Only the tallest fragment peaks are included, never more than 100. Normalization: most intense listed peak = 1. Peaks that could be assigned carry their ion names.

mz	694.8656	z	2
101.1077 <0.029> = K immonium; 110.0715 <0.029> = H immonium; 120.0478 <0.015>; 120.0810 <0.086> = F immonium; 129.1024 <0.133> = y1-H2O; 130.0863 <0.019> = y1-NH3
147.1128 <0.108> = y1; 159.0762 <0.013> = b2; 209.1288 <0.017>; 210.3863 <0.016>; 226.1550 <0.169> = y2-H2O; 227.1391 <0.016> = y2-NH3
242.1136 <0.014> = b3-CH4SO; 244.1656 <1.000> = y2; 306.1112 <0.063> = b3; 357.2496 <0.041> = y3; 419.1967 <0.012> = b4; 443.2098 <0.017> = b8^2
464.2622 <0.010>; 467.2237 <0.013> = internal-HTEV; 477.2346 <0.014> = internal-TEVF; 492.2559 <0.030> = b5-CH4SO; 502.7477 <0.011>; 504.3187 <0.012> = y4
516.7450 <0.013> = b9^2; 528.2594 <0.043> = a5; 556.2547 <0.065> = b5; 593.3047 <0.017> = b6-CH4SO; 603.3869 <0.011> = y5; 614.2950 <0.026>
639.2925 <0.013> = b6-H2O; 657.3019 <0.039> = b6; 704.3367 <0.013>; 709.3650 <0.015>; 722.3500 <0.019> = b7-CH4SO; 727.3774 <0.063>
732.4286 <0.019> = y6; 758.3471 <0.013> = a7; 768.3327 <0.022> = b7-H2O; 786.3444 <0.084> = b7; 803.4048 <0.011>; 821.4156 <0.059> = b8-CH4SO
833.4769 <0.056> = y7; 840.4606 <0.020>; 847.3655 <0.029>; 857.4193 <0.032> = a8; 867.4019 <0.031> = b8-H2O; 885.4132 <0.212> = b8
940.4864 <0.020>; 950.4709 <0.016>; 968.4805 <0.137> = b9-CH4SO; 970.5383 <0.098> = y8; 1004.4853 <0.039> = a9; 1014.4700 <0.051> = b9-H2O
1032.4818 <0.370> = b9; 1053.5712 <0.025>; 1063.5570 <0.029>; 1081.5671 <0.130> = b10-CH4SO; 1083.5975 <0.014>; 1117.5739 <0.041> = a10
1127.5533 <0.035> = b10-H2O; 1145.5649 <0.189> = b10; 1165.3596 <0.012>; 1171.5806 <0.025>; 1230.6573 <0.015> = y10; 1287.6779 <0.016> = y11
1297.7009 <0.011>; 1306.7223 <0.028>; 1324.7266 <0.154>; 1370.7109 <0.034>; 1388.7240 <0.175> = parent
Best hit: TGM(ox)LHTEVFIPK
Match probability: 99%
Modified residues: oxidation on M3
Elemental formula: C63H101N15O18S
Error: -0.2 ppm
Intensity explained: 86%
Backbone bonds with an ion: 11 of 11
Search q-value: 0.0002
Taxon: Nitrososphaera viennensis
Neutral mass: 1387.717 Da

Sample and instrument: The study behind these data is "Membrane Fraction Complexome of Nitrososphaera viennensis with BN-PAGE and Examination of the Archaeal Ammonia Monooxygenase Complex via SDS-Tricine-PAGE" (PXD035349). Taxon: Nitrososphaera viennensis EN76. Recorded for this sample: strain: EN76; material: membrane fraction; medium: freshwater medium with ammonium chloride and pyruvate; setting: continuous bioreactor culture; extract: n-dodecyl-beta-D-maltoside solubilised membrane proteins, gel bands. The protease used was trypsin. Data were collected on Q Exactive HF. Processing: isotope clusters collapsed and converted to charge 1; other peaks left as measured.